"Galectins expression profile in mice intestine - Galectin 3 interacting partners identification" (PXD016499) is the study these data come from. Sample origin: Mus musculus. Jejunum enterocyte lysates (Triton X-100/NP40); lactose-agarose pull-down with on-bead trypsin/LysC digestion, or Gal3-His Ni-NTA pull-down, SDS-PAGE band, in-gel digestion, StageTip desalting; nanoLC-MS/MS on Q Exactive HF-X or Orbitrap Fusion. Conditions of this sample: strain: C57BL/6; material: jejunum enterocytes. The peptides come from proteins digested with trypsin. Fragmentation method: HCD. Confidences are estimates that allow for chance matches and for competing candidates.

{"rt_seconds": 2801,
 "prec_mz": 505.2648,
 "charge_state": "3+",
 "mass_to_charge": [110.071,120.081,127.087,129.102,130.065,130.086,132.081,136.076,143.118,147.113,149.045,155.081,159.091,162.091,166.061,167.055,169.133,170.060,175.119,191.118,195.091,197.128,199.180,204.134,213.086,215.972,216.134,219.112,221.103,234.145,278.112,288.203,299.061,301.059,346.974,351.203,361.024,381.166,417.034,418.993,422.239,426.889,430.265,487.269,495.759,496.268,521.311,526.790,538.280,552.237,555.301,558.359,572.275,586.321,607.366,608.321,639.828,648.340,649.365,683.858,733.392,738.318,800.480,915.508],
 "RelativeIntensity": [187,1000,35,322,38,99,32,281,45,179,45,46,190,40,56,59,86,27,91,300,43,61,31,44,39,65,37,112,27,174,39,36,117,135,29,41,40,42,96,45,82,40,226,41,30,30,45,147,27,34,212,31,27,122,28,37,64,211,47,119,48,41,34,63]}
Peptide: FAWGHDELKPVSK
Conf.: firm, 99%
Chemical formula: C71H104N18O19; Matched intensity: 63%; Backbone bonds with an ion: 10 of 12; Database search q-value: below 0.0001; Protein: Endoplasmic reticulum mannosyl-oligosaccharide 1,2-alpha-mannosidase (Man1b1, A2AJ15); Protein positions: 226-238; Order taken from the database: E7-L8, P10-V11
Labelled peaks: 110.071 [Imm-H], 120.081 [Imm-F], 129.102 [y(1)-H2O], 130.086 [y(1)-NH3], 147.113 [y(1)], 159.091 [Imm-W], 169.133 [internal PV-CO], 191.118 [a(2)], 197.128 [internal PV], 216.134 [y(2)-H2O], 219.112 [b(2)], 234.145 [y(2)], 381.166 [internal WGH], 430.265 [y(4)], 526.790 [y(9) 2+], 555.301 [y(10) 2+], 558.359 [y(5)], 639.828 [y(11)-NH3 2+], 648.340 [y(11) 2+], 683.858 [y(12) 2+], 800.480 [y(7)], 915.508 [y(8)]